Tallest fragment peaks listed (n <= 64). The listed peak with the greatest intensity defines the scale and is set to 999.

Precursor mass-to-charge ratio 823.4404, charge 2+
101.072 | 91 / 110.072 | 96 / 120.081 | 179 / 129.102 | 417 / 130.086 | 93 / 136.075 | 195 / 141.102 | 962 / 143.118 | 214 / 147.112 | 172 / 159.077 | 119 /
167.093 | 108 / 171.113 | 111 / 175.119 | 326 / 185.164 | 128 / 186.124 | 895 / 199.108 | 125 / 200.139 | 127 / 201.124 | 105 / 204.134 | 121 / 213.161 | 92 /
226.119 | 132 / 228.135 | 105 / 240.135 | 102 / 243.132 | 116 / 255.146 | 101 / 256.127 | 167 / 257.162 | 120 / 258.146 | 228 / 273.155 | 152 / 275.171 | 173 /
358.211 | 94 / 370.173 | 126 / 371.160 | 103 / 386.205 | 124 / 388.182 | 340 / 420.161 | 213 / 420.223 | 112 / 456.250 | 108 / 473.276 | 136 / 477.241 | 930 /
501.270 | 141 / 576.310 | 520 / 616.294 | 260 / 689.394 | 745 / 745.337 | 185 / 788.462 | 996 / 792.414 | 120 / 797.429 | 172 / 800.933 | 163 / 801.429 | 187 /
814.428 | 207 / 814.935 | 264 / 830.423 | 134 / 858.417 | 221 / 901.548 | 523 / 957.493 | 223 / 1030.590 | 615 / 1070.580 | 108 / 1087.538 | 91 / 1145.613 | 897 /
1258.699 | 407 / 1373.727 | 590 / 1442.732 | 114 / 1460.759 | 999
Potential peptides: {"(cam)-KSDIDEIVLVGGSTR": "75%", "K(cam)SDIDEIVLVGGSTR": "10%"}
Same sequence; the site is what is uncertain.
Peak assignments for the leading candidate:
m/z 175.119: y1
m/z 185.164: int(IV-CO)
m/z 186.124: b1
m/z 213.161: int(IV)
m/z 243.132: int(EI)
m/z 255.146: b2-H2O
m/z 256.127: b2-NH3
m/z 273.155: b2
m/z 370.173: b3-H2O
m/z 371.160: b3-NH3
m/z 388.182: b3
m/z 420.223: y4
m/z 477.241: y5
m/z 501.270: b4
m/z 576.310: y6
m/z 616.294: b5
m/z 689.394: y7
m/z 745.337: b6
m/z 788.462: y8
m/z 814.428: parent-H2O^2
m/z 814.935: parent-NH3^2
m/z 830.423: a7
m/z 858.417: b7
m/z 901.548: y9
m/z 957.493: b8
m/z 1030.590: y10
m/z 1070.580: b9
m/z 1145.613: y11
m/z 1258.699: y12
m/z 1373.727: y13
m/z 1460.759: y14

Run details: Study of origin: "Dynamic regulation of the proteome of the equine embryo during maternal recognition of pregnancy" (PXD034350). Material from Equus caballus was analysed. Sample details: material: embryo (conceptus). Digestion of the proteins employed trypsin. Spectra were recorded on Q Exactive HF using HCD fragmentation.